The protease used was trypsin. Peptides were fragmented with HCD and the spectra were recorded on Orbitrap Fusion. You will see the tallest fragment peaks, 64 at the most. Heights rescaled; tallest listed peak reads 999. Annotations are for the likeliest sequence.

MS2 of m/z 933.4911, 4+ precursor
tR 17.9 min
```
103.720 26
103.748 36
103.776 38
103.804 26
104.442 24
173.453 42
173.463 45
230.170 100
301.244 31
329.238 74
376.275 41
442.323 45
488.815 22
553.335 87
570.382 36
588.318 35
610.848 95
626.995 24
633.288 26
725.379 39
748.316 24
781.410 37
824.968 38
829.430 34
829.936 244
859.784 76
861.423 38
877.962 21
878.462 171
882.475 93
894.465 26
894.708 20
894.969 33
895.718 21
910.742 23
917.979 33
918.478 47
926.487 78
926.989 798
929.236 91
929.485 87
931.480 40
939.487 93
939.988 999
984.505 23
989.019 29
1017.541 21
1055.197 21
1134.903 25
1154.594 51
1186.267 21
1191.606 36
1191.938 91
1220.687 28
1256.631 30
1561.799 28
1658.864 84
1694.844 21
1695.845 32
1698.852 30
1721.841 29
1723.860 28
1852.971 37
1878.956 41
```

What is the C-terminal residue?
K = lysine.

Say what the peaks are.
230.170	whole tag
301.244	a1
329.238	b1
376.275	y1
442.323	b2
488.815	y4(2+)
553.335	y5(2+)
570.382	b3
588.318	int. K[TMT6plex]DD
610.848	y6(2+)
626.995	b11(3+)
633.288	int. PPPPED
725.379	int. HK[TMT6plex]DD
781.410	y9(2+)
824.968	b9(2+)
829.936	y10(2+)
859.784	y16(3+)
878.462	y11(2+)
882.475	b10(2+)
917.979	y12-H2O(2+)
918.478	y12-NH3(2+)
926.989	y12(2+)
929.236	precursor-NH3(4+)
929.485	precursor-NH3(4+) iso1
931.480	b11-NH3(2+)
939.988	b11(2+)
984.505	y13(2+)
1017.541	b6
1134.903	y22(3+)
1154.594	b7
1220.687	y6
1561.799	y9
1658.864	y10
1852.971	y12
1878.956	b11

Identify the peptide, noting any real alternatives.
[TMT6plex]-VIQWC[Carbamidomethyl]THHK[TMT6plex]DDPPPPEDDENK[TMT6plex]EK[TMT6plex] (very strong)